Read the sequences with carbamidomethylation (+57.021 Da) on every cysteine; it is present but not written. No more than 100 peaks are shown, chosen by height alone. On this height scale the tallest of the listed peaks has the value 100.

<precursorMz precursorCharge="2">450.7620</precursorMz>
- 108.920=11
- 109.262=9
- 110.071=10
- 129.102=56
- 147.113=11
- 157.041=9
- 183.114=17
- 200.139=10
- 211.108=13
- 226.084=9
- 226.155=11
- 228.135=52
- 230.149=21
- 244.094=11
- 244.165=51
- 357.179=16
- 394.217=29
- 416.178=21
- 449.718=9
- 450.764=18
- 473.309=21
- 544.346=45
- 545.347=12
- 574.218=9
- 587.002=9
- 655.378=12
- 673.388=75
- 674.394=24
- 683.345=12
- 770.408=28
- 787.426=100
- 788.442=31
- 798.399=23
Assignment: INEATKPK, probability 99%
Modifications: none
Formula: C39H69N11O13
Calculated monoisotopic mass: 899.5076 Da
Matched intensity: 81%
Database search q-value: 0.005
Precursor neutral mass: 899.509 Da
Specificity: one end was not made by the enzyme
Stretches of unproven order: T5-K6
What each peak is: 147.113 -> y1, 244.165 -> y2, 473.309 -> y4, 544.346 -> y5, 673.388 -> y6, 787.426 -> y7, 394.217 -> y7++, 228.135 -> b2, 357.179 -> b3, 129.102 -> y1-H2O, 226.155 -> y2-H2O, 655.378 -> y6-H2O, 770.408 -> y7-NH3, 211.108 -> b2-NH3, 200.139 -> a2, 450.764 -> parent++, 226.084 -> int NE-H2O, 230.149 -> int TK, 244.094 -> int NE, 416.178 -> int NEAT, 545.347 -> y5 isotope, 674.394 -> y6 isotope

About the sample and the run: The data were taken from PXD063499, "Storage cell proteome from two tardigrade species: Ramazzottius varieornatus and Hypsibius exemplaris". The study covers Ramazzottius varieornatus and Hypsibius exemplaris. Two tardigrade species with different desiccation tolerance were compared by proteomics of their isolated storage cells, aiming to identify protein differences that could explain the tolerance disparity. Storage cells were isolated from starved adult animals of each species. Sample conditions: material: storage cells; treatment: starved 48 h. enzyme=trypsin. Instrument = Orbitrap Exploris 480; fragmentation = HCD.